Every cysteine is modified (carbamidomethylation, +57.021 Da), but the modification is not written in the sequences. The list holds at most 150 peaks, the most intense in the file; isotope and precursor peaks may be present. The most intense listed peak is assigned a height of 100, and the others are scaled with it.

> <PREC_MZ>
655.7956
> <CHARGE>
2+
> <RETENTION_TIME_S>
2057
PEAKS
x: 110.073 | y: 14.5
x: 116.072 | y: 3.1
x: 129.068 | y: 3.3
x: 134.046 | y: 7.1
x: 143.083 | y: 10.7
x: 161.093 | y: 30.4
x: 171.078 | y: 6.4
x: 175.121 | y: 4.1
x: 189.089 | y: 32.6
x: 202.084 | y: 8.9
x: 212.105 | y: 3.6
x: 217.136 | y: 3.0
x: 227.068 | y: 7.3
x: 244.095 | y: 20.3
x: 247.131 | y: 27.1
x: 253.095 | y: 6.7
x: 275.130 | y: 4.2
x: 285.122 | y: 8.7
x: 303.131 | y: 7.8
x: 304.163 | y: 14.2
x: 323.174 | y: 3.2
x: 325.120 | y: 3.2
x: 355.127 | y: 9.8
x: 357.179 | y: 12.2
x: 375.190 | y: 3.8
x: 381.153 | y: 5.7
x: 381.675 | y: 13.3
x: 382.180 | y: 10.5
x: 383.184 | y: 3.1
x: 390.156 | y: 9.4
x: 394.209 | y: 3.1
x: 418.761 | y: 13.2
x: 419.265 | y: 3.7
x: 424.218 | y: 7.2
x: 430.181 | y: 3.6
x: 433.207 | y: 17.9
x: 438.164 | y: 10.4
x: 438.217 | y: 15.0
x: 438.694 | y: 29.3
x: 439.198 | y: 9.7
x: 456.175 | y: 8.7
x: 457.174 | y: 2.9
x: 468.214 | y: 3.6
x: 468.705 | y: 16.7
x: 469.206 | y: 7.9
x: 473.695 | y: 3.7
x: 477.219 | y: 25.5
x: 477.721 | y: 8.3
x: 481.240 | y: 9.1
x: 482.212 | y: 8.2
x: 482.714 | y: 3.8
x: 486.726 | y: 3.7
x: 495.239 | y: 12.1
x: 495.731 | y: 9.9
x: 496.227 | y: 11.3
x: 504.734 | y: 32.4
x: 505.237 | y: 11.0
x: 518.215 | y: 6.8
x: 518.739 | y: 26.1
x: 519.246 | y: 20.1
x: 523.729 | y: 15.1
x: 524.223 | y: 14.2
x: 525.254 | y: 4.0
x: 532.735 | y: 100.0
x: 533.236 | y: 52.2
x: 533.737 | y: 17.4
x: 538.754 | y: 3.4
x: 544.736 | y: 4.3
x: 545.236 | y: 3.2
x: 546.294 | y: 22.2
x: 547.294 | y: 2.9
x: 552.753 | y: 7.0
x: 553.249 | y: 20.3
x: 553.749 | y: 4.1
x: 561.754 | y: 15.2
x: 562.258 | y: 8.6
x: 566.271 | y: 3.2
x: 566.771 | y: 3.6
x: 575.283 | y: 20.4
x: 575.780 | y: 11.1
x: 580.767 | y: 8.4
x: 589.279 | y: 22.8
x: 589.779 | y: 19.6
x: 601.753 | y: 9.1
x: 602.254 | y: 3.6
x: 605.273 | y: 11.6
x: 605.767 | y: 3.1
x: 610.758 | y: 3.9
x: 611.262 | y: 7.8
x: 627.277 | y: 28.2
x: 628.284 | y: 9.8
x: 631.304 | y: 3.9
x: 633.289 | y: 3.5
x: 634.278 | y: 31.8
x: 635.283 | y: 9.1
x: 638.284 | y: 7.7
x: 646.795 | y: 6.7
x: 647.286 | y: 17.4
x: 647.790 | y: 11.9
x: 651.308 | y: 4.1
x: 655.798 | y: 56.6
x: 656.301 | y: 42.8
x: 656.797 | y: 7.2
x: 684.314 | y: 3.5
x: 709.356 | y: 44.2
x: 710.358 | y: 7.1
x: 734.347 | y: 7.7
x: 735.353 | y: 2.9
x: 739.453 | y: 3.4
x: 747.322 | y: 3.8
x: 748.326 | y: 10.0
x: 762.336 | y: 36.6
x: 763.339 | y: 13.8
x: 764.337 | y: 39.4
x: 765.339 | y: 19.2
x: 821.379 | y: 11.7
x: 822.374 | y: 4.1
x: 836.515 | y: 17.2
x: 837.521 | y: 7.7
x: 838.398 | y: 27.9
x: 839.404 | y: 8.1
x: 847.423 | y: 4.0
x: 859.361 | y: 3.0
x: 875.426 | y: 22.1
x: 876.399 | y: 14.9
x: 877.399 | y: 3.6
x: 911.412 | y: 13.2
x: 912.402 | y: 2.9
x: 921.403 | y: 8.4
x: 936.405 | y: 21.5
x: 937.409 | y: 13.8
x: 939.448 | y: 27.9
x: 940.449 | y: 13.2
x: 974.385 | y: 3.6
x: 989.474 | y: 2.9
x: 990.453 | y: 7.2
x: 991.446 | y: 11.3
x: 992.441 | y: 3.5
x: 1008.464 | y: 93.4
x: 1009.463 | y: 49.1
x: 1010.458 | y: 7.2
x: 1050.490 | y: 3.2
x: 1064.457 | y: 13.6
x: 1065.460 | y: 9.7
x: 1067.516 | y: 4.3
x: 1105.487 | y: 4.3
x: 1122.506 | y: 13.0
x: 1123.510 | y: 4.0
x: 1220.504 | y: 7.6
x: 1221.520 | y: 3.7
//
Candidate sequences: {"TSNPFHHDQLD": "99%"}
PTMs: none; Error: +6.0 ppm; Bond coverage: 10 of 10; Protein: Cyclin-dependent kinase 19 (CDK19, Q9BWU1); Protein positions: 243-253; Protein's organism: Homo sapiens; Neutral mass: 1309.577 Da; Residues the ladder does not order: none
Fragment matches: 134.05 = y1 | 247.13 = y2 | 375.19 = y3 | 627.28 = y5 | 764.34 = y6 | 911.41 = y7 | 1008.46 = y8 | 504.73 = y8++ | 1122.51 = y9 | 561.75 = y9++ | 605.27 = y10++ | 189.09 = b2 | 303.13 = b3 | 684.31 = b6 | 821.38 = b7 | 936.41 = b8 | 468.71 = b8++ | 1064.46 = b9 | 532.74 = b9++ | 589.28 = b10++ | 357.18 = y3-H2O | 990.45 = y8-H2O | 991.45 = y8-NH3 | 495.73 = y8-H2O++ | 496.23 = y8-NH3++ | 1105.49 = y9-NH3 | 552.75 = y9-H2O++ | 553.25 = y9-NH3++ | 171.08 = b2-H2O | 285.12 = b3-H2O | 523.73 = b9-H2O++ | 524.22 = b9-NH3++ | 580.77 = b10-NH3++ | 161.09 = a2 | 646.80 = prec-H2O++ | 647.29 = prec-NH3++ | 655.80 = prec++ | 202.08 = SN internal | 212.11 = NP internal | 244.10 = DQ internal | 253.10 = HD internal | 381.15 = HDQ internal | 390.16 = HHD internal | 518.22 = HHDQ internal | 634.28 = PFHHD internal | 762.34 = PFHHDQ internal | 110.07 = imm H | 469.21 = b8++ isotope | 505.24 = y8++ isotope | 533.24 = b9++ isotope | 533.74 = b9++ 2nd isotope | 553.75 = y9-NH3++ isotope | 562.26 = y9++ isotope | 589.78 = b10++ isotope | 628.28 = y5 isotope | 635.28 = PFHHD internal isotope | 647.79 = prec-NH3++ isotope | 656.30 = prec++ isotope | 656.80 = prec++ 2nd isotope | 763.34 = PFHHDQ internal isotope | 765.34 = y6 isotope | 937.41 = b8 isotope | 992.44 = y8-NH3 isotope | 1009.46 = y8 isotope | 1010.46 = y8 2nd isotope | 1065.46 = b9 isotope | 1123.51 = y9 isotope

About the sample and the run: Biological source: Homo sapiens. Ion dissociation was performed by HCD.